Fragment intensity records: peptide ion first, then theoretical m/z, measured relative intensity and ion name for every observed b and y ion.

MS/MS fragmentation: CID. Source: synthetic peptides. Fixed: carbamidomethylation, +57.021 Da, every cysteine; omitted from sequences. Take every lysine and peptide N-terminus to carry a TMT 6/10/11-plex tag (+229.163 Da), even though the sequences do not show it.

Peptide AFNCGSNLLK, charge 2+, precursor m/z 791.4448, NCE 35
BEGIN PEAKS
(301.2073, 330) <b1+>;
(376.2757, 949) <y1+>;
(448.2757, 350) <b2+>;
(489.3598, 539) <y2+>;
(562.3187, 370) <b3+>;
(602.4438, 280) <y3+>;
(716.4868, 320) <y4+>;
(722.3493, 280) <b4+>;
(779.3708, 120) <b5+>;
(803.5188, 170) <y5+>;
(860.5403, 569) <y6+>;
(866.4028, 220) <b6+>;
(980.4457, 470) <b7+>;
(1020.5709, 500) <y7+>;
(1093.5298, 819) <b8+>;
(1134.6139, 539) <y8+>;
(1206.6139, 999) <b9+>;
(1281.6823, 659) <y9+>
END PEAKS

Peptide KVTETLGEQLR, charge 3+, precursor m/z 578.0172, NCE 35
BEGIN PEAKS
(175.1190, 60) <y1+>;
(288.2030, 20) <y2+>;
(294.2177, 180) <b1++>;
(343.7519, 160) <b2++>;
(394.2757, 210) <b3++>;
(416.2616, 290) <y3+>;
(458.7970, 659) <b4++>;
(473.2536, 20) <y8++>;
(509.3209, 539) <b5++>;
(545.3042, 60) <y4+>;
(565.8629, 410) <b6++>;
(573.3117, 20) <y10++>;
(587.4281, 50) <b1+>;
(594.3737, 370) <b7++>;
(602.3256, 270) <y5+>;
(658.8950, 979) <b8++>;
(686.4965, 40) <b2+>;
(715.4097, 190) <y6+>;
(722.9242, 989) <b9++>;
(779.4662, 320) <b10++>;
(787.5442, 999) <b3+>;
(816.4574, 310) <y7+>;
(916.5868, 30) <b4+>;
(945.5000, 90) <y8+>;
(1017.6345, 20) <b5+>;
(1046.5476, 140) <y9+>;
(1145.6161, 90) <y10+>;
(1187.7400, 10) <b7+>;
(1316.7826, 20) <b8+>
END PEAKS

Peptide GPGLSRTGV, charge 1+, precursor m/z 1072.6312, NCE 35
BEGIN PEAKS
(384.2444, 27) <b2+>;
(432.2565, 82) <y4+>;
(441.2659, 246) <b3+>;
(519.2885, 110) <y5+>;
(554.3500, 712) <b4+>;
(632.3726, 82) <y6+>;
(641.3820, 506) <b5+>;
(689.3940, 55) <y7+>;
(786.4468, 561) <y8+>;
(797.4831, 999) <b6+>;
(898.5308, 561) <b7+>;
(955.5522, 479) <b8+>
END PEAKS

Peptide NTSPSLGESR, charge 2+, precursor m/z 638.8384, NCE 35
BEGIN PEAKS
(262.1510, 669) <y2+>;
(281.1532, 20) <y5++>;
(344.2131, 180) <b1+>;
(373.1956, 380) <y7++>;
(391.1936, 120) <y3+>;
(416.7116, 10) <y8++>;
(445.2608, 170) <b2+>;
(448.2150, 60) <y4+>;
(532.2928, 380) <b3+>;
(561.2991, 70) <y5+>;
(648.3311, 20) <y6+>;
(716.3776, 170) <b5+>;
(745.3839, 330) <y7+>;
(829.4617, 270) <b6+>;
(832.4159, 250) <y8+>;
(886.4832, 130) <b7+>;
(933.4636, 250) <y9+>;
(1015.5258, 999) <b8+>;
(1102.5577, 160) <b9+>
END PEAKS

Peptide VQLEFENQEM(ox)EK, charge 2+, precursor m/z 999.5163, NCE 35
BEGIN PEAKS
(329.2386, 280) <b1+>;
(376.2757, 460) <y1+>;
(457.2972, 599) <b2+>;
(505.3183, 200) <y2+>;
(570.3813, 400) <b3+>;
(652.3537, 200) <y3+>;
(699.4238, 999) <b4+>;
(771.3714, 40) <y10++>;
(781.3963, 120) <y4+>;
(835.4007, 20) <y11++>;
(846.4922, 400) <b5+>;
(909.4549, 160) <y5+>;
(975.5349, 879) <b6+>;
(1023.4978, 340) <y6+>;
(1089.5778, 280) <b7+>;
(1152.5404, 220) <y7+>;
(1217.6364, 300) <b8+>;
(1299.6089, 500) <y8+>;
(1346.6790, 539) <b9+>;
(1428.6514, 260) <y9+>;
(1493.7144, 60) <b10+>;
(1541.7355, 180) <y10+>;
(1622.7570, 200) <b11+>;
(1669.7941, 160) <y11+>
END PEAKS

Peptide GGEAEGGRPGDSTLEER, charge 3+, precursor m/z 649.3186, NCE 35
BEGIN PEAKS
(287.1917, 30) <b1+>;
(304.1616, 270) <y2+>;
(344.2131, 20) <b2+>;
(433.2041, 50) <y3+>;
(472.2434, 330) <b8++>;
(473.2557, 170) <b3+>;
(502.2382, 100) <y9++>;
(520.7698, 40) <b9++>;
(544.2928, 80) <b4+>;
(546.2882, 30) <y4+>;
(549.2805, 10) <b10++>;
(580.2888, 10) <y10++>;
(606.7939, 949) <b11++>;
(608.7994, 20) <y11++>;
(637.3102, 400) <y12++>;
(673.3354, 300) <b5+>;
(700.8338, 80) <b13++>;
(701.8315, 20) <y13++>;
(730.3569, 30) <b6+>;
(734.3679, 549) <y6+>;
(737.3500, 210) <y14++>;
(757.3759, 160) <b14++>;
(787.3784, 40) <b7+>;
(801.8713, 10) <y15++>;
(821.8972, 999) <b15++>;
(830.3821, 20) <y16++>;
(849.3948, 30) <y7+>;
(886.4185, 380) <b16++>;
(906.4163, 40) <y8+>;
(943.4795, 20) <b8+>;
(1003.4691, 230) <y9+>
END PEAKS

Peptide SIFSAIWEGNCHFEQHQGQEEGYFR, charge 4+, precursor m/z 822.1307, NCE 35
BEGIN PEAKS
(317.2022, 20) <b1+>;
(322.1874, 30) <y2+>;
(400.6823, 20) <y6++>;
(417.5231, 20) <y10+++>;
(430.2863, 70) <b2+>;
(460.2093, 10) <y11+++>;
(464.7116, 10) <y7++>;
(485.2507, 40) <y3+>;
(493.2223, 10) <y8++>;
(503.2235, 20) <y12+++>;
(542.2722, 160) <y4+>;
(552.2463, 30) <y13+++>;
(557.2516, 30) <y9++>;
(577.3547, 120) <b3+>;
(597.9326, 60) <y14+++>;
(625.7811, 80) <y10++>;
(651.2762, 80) <y15+++>;
(664.3867, 190) <b4+>;
(671.3148, 210) <y5+>;
(689.8104, 110) <y11++>;
(708.2977, 360) <y17+++>;
(725.0090, 110) <b16+++>;
(735.4238, 689) <b5+>;
(751.3118, 160) <y18+++>;
(754.3317, 110) <y12++>;
(767.6951, 190) <b17+++>;
(786.7023, 140) <b18+++>;
(800.3574, 529) <y6+>;
(813.3383, 100) <y19+++>;
(827.8658, 40) <y13++>;
(829.3885, 70) <b19+++>;
(848.5079, 809) <b6+>;
(851.0330, 150) <y20+++>;
(872.4027, 170) <b20+++>;
(874.7120, 60) <y21+++>;
(889.9297, 80) <b13++>;
(896.3953, 270) <y14++>;
(903.7227, 70) <y22+++>;
(915.4169, 150) <b21+++>;
(928.4159, 130) <y7+>;
(934.4240, 70) <b22+++>;
(952.7455, 70) <y23+++>;
(954.4510, 400) <b14++>;
(976.4106, 170) <y15++>;
(985.4374, 559) <y8+>;
(988.7785, 100) <b23+++>;
(990.4402, 50) <y24+++>;
(1018.4803, 320) <b15++>;
(1033.4321, 170) <y16++>;
(1034.5873, 150) <b7+>;
(1037.8013, 70) <b24+++>;
(1061.9429, 999) <y17++>;
(1087.0098, 240) <b16++>;
(1113.4960, 140) <y9+>;
(1126.4641, 500) <y18++>;
(1151.0391, 20) <b17++>;
(1163.6299, 150) <b8+>;
(1179.5498, 20) <b18++>;
(1219.5038, 460) <y19++>;
(1220.6512, 280) <b9+>;
(1243.5791, 10) <b19++>;
(1250.5549, 50) <y10+>;
(1276.0458, 40) <y20++>;
(1334.6942, 30) <b10+>;
(1378.6134, 30) <y11+>;
(1485.1566, 20) <y24++>;
(1494.7249, 20) <b11+>;
(1507.6560, 20) <y12+>
END PEAKS

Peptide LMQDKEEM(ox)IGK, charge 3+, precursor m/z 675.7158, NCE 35
BEGIN PEAKS
(433.2972, 10) <y2+>;
(474.2948, 10) <b2+>;
(602.3533, 20) <b3+>;
(654.8835, 999) <y7++>;
(666.8653, 20) <b7++>;
(717.3802, 40) <b4+>;
(740.3830, 10) <b8++>;
(796.9250, 10) <b9++>;
(841.9465, 10) <y10++>
END PEAKS

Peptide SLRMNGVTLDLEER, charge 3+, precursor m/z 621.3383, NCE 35
BEGIN PEAKS
(175.1190, 10) <y1+>;
(293.6974, 20) <b3++>;
(304.1616, 210) <y2+>;
(416.2390, 20) <b5++>;
(430.2863, 20) <b2+>;
(433.2041, 10) <y3+>;
(444.7498, 30) <b6++>;
(494.2840, 30) <b7++>;
(544.8078, 70) <b8++>;
(546.2882, 310) <y4+>;
(586.3874, 10) <b3+>;
(601.3499, 80) <b9++>;
(658.8633, 999) <b10++>;
(661.3151, 60) <y5+>;
(715.4053, 150) <b11++>;
(716.8643, 30) <y12++>;
(717.4279, 10) <b4+>;
(773.4063, 10) <y13++>;
(774.3992, 40) <y6+>;
(779.9266, 649) <b12++>;
(831.4708, 10) <b5+>;
(844.4479, 220) <b13++>;
(875.4469, 80) <y7+>;
(888.4923, 20) <b6+>;
(974.5153, 10) <y8+>;
(987.5607, 10) <b7+>;
(1031.5367, 10) <y9+>;
(1088.6084, 10) <b8+>
END PEAKS

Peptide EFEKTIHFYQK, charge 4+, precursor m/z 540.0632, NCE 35
BEGIN PEAKS
(252.6708, 10) <y2++>;
(334.2025, 30) <y3++>;
(359.2128, 40) <b1+>;
(376.2757, 240) <y1+>;
(407.7367, 60) <y4++>;
(448.5956, 809) <b7+++>;
(476.2661, 60) <y5++>;
(496.7945, 80) <b4++>;
(497.6184, 400) <b8+++>;
(504.3343, 509) <y2+>;
(506.2812, 50) <b2+>;
(508.3097, 50) <y8+++>;
(547.3184, 210) <b5++>;
(551.9729, 130) <b9+++>;
(594.6591, 220) <b10+++>;
(600.3467, 50) <y10+++>;
(603.8604, 999) <b6++>;
(635.3238, 20) <b3+>;
(667.3976, 649) <y3+>;
(672.3898, 849) <b7++>;
(745.9240, 70) <b8++>;
(814.4661, 120) <y4+>;
(827.4557, 20) <b9++>;
(951.5250, 10) <y5+>
END PEAKS

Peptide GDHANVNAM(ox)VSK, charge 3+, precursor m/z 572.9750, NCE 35
BEGIN PEAKS
(270.1424, 40) <b3++>;
(305.6609, 60) <b4++>;
(355.2094, 60) <y4++>;
(362.6824, 330) <b5++>;
(376.2757, 190) <y1+>;
(390.7280, 40) <y5++>;
(402.2186, 50) <b2+>;
(412.2166, 330) <b6++>;
(447.7495, 50) <y6++>;
(463.3078, 999) <y2+>;
(469.2381, 410) <b7++>;
(497.2837, 90) <y7++>;
(504.7567, 669) <b8++>;
(539.2775, 90) <b3+>;
(554.3051, 20) <y8++>;
(562.3762, 519) <y3+>;
(578.2744, 260) <b9++>;
(589.8237, 10) <y9++>;
(610.3146, 90) <b4+>;
(627.8085, 699) <b10++>;
(658.3531, 10) <y10++>;
(671.3246, 130) <b11++>;
(709.4116, 290) <y4+>;
(724.3575, 90) <b5+>;
(780.4487, 190) <y5+>;
(823.4260, 140) <b6+>;
(894.4916, 140) <y6+>;
(937.4689, 70) <b7+>;
(993.5601, 20) <y7+>;
(1008.5060, 40) <b8+>
END PEAKS

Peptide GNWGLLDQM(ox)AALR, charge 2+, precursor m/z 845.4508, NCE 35
BEGIN PEAKS
(705.3712, 444) <y6+>;
(757.4194, 111) <b5+>;
(870.5035, 111) <b6+>;
(985.5305, 999) <b7+>
END PEAKS